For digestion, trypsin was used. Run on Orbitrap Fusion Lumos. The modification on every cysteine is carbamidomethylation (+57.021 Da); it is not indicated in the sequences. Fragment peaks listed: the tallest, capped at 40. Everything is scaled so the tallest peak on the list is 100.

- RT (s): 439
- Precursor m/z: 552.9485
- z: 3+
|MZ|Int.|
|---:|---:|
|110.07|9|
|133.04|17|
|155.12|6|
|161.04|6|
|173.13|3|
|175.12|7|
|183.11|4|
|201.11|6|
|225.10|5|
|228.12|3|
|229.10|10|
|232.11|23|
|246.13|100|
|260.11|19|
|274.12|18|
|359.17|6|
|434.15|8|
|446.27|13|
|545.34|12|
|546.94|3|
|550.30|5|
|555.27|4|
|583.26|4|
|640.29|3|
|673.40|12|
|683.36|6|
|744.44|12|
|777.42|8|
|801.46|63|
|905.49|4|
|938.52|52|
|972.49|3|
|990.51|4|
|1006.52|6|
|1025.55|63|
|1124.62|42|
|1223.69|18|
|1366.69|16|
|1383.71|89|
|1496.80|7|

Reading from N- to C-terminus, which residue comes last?
R, arginine.

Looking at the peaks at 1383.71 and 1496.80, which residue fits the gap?
Gap 113.09: leucine or isoleucine (L/I), residue mass 113.08.

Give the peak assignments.
| m/z | ion |
|---|---|
| 110.07 | immonium H |
| 133.04 | a1 |
| 175.12 | y1 |
| 225.10 | internal SH |
| 232.11 | internal CV-CO |
| 246.13 | a2 |
| 260.11 | internal CV |
| 274.12 | b2 |
| 359.17 | internal CVV |
| 434.15 | b3 |
| 446.27 | y4 |
| 545.34 | y5 |
| 546.94 | p-H2O^3 |
| 673.40 | y6 |
| 683.36 | y13-H2O^2 |
| 744.44 | y7 |
| 801.46 | y8 |
| 938.52 | y9 |
| 1025.55 | y10 |
| 1124.62 | y11 |
| 1223.69 | y12 |
| 1366.69 | y13-NH3 |
| 1383.71 | y13 |
| 1496.80 | y14 |

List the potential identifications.
CICVVSHGAQVSALR (99%)